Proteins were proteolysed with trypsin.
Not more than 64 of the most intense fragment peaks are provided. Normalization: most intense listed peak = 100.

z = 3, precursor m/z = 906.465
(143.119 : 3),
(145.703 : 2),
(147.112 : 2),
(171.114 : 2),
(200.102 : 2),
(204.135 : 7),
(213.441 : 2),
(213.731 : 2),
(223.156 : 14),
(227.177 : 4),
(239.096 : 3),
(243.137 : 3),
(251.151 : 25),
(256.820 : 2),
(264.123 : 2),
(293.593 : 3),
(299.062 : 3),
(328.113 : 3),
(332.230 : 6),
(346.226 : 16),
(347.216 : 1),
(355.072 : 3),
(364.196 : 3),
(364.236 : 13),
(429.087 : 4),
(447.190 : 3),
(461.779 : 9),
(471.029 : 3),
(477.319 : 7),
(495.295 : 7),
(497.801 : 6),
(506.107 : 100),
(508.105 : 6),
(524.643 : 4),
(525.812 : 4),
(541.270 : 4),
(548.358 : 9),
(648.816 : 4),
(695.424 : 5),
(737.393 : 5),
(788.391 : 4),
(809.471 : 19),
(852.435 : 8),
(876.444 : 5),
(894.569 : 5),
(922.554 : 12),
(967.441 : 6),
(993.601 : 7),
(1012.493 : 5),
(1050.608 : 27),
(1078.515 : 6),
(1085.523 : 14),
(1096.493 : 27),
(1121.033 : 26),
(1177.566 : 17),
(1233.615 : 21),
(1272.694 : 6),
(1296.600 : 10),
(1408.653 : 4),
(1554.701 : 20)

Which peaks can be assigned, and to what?
147.11 -> y1; 204.14 -> y2; 332.23 -> y3; 495.30 -> y4; 737.39 -> y6; 852.44 -> y7; 967.44 -> y8; 1096.49 -> y9; 1296.60 -> y11; 648.82 -> y11²⁺; 1554.70 -> y13; 1085.52 -> y20²⁺; 1121.03 -> y21²⁺; 1177.57 -> y22²⁺; 251.15 -> b2; 364.24 -> b3; 477.32 -> b4; 548.36 -> b5; 695.42 -> b6; 809.47 -> b8; 922.55 -> b9; 461.78 -> b9²⁺; 993.60 -> b10; 1050.61 -> b11; 525.81 -> b11²⁺; 346.23 -> b3-H2O; 223.16 -> a2; 143.12 -> int(GL-CO); 171.11 -> int(GL); 227.18 -> int(LL); 243.14 -> int(LE)

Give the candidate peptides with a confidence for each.
#1 HLLIAFGGLAGLEESIEDDNQYKGK | 0.99

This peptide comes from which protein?
(thale cress) hypothetical protein (AT9943_LOCUS19557, A0A7G2FF39), residues 361 to 385; it is shared, with other genes numbering 4.

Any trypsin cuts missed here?
1 skipped, after K23.